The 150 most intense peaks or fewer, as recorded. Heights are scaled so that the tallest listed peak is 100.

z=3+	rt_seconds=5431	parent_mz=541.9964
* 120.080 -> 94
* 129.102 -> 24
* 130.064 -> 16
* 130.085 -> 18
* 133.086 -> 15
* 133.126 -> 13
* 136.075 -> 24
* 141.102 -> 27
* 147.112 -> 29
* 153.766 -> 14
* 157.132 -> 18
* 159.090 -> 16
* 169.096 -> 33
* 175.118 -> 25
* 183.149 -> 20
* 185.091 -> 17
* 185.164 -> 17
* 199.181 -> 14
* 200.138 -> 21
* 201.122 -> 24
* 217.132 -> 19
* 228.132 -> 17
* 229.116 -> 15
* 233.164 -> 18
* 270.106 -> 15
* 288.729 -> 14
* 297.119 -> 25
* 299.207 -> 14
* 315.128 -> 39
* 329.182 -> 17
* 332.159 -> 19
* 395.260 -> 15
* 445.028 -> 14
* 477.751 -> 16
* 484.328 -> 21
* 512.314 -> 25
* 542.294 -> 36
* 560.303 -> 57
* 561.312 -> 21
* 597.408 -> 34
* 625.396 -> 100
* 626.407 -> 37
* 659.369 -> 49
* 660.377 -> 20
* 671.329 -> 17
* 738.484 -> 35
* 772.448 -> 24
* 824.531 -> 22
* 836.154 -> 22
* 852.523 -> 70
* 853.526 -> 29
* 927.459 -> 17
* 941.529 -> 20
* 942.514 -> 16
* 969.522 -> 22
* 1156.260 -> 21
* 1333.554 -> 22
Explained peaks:
* 147.112 = y1 +K
* 560.303 = y5
* 659.369 = y6 +V
* 772.448 = y7 +L
* 512.314 = b4
* 625.396 = b5 +L
* 738.484 = b6 +L
* 852.523 = b7 +N
* 129.102 = y1-H2O
* 130.085 = y1-NH3
* 299.207 = y3-H2O
* 824.531 = a7
* 297.119 = int. ENA-H2O
* 315.128 = int. ENA
* 660.377 = y6 iso1
* 853.526 = b7 iso1
ID: LRELLLNLVENAVK
How sure: almost certain, 99%
PTMs: none; Molecular formula: C73H130N20O21; Intensity explained: 39%; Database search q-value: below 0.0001; Neutral mass: 1622.967 Da; Residues the ladder does not order: L1-L4, E10-V13

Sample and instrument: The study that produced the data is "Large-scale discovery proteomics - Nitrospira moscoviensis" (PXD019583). Biological source: Nitrospira moscoviensis. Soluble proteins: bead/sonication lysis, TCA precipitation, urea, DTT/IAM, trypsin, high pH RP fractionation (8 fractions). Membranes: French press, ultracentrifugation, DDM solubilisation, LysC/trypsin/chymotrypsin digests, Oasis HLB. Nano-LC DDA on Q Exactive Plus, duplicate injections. Peptides were produced with trypsin as the protease.